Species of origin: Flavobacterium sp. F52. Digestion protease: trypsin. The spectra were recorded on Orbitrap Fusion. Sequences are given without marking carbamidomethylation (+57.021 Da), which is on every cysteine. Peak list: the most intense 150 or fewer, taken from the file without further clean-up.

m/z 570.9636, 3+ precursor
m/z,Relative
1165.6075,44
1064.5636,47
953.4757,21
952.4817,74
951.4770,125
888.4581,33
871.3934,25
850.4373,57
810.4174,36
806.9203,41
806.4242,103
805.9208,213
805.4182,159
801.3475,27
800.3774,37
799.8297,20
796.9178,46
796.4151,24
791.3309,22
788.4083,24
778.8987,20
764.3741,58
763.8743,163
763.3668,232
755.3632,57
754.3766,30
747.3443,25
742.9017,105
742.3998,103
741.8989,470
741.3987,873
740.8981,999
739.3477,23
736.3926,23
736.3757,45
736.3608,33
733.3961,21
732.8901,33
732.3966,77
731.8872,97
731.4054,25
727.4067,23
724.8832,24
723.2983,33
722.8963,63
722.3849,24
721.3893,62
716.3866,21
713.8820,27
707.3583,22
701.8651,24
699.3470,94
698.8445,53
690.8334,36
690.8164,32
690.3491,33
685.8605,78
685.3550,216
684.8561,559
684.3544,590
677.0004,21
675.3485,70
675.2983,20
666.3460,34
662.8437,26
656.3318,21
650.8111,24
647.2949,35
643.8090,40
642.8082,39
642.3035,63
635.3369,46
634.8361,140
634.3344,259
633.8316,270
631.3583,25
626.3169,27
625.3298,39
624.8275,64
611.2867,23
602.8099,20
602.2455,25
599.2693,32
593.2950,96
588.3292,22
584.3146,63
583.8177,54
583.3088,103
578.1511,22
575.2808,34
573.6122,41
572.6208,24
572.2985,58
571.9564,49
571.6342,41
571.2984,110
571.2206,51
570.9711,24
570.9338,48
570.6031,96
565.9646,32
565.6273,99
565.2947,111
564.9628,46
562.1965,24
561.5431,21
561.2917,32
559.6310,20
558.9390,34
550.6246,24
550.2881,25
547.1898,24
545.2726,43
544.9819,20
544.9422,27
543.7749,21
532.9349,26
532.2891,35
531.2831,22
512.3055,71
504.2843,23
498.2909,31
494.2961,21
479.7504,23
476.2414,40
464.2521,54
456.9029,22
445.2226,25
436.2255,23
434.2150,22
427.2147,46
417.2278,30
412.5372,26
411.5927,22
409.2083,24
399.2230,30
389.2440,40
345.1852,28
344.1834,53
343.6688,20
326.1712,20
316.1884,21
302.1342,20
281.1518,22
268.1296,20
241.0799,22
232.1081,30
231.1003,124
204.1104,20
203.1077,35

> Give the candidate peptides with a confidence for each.
TELTTTLTEKESVMK (confidence 99%)

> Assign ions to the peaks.
740.90 is y13^2; 741.40 is y13^2 M+1; 684.35 is y12^2; 684.86 is y12^2 M+1; 741.90 is y13^2 M+2; 633.83 is y11^2; 634.33 is y11^2 M+1; 685.36 is y12^2 M+2; 805.92 is y14^2 M+1; 805.42 is y14^2; 634.84 is y11^2 M+2; 951.48 is y8; 231.10 is b2; 565.29 is precursor-17^3; 583.31 is y10^2; 806.42 is y14^2 M+2; 742.40 is y13^2 M+3; 565.63 is precursor-17^3 M+1; 731.89 is y13-18^2; 593.30 is y5; 685.86 is y12^2 M+3; 952.48 is y8 M+1; 675.35 is y12-18^2; 624.83 is y11-18^2; 721.39 is y6; 850.44 is y7; 464.25 is y4; 344.18 is b3; 1064.56 is y9; 427.21 is b4-18; 564.96 is precursor-18^3; 635.34 is y11^2 M+3; 796.92 is y14-18^2 M+1; 1165.61 is y10; 806.92 is y14^2 M+3; 476.24 is y8^2; 625.33 is y11-18^2 M+1; 575.28 is y5-18; 565.96 is precursor-17^3 M+2; 445.22 is b4; 796.42 is y14-18^2; 316.19 is a3; 326.17 is b3-18

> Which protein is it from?
Chromosome segregation protein SMC (NU08_0546, A0A444W5H0, Flavobacterium anhuiense), residues 41 to 55; it is shared, with other genes numbering 1.

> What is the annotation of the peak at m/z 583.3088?
The identity of the m/z 583.3088 peak is y10^2: the last 10 residues (TLTEKESVMK), charge 2+.

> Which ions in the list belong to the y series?
y4, y5, y6, y7, y8, y9, y10, y11, y12, y13 and y14.

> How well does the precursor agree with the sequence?
We calculate m/z 570.9658, so the error is -3.9 ppm.